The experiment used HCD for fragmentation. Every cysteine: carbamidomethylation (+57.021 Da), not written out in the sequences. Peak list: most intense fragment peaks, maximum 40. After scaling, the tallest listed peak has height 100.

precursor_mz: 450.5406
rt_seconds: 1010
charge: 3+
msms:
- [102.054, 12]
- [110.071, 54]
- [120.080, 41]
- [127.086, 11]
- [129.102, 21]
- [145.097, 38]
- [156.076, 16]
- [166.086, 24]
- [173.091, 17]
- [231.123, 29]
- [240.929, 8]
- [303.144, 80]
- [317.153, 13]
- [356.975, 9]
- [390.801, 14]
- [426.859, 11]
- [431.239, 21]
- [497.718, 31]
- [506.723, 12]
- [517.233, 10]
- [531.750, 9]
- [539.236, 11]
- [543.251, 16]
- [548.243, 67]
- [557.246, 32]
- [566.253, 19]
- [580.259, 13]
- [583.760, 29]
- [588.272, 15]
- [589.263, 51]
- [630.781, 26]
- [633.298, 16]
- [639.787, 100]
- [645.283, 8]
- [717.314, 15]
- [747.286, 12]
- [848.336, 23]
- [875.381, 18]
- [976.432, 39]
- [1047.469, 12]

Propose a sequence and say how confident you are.
ATDRGSESDKHF, 99%

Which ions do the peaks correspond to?
102.054 -> imm(E), 110.071 -> imm(H), 120.080 -> imm(F), 145.097 -> a2, 166.086 -> y1, 173.091 -> b2, 303.144 -> y2, 317.153 -> y5^2+, 426.859 -> y11^3+, 431.239 -> y3, 531.750 -> y9^2+, 580.259 -> y10-H2O^2+, 583.760 -> b11-H2O^2+, 588.272 -> b6, 589.263 -> y10^2+, 630.781 -> y11-H2O^2+, 633.298 -> y5, 639.787 -> y11^2+, 717.314 -> b7, 1047.469 -> b10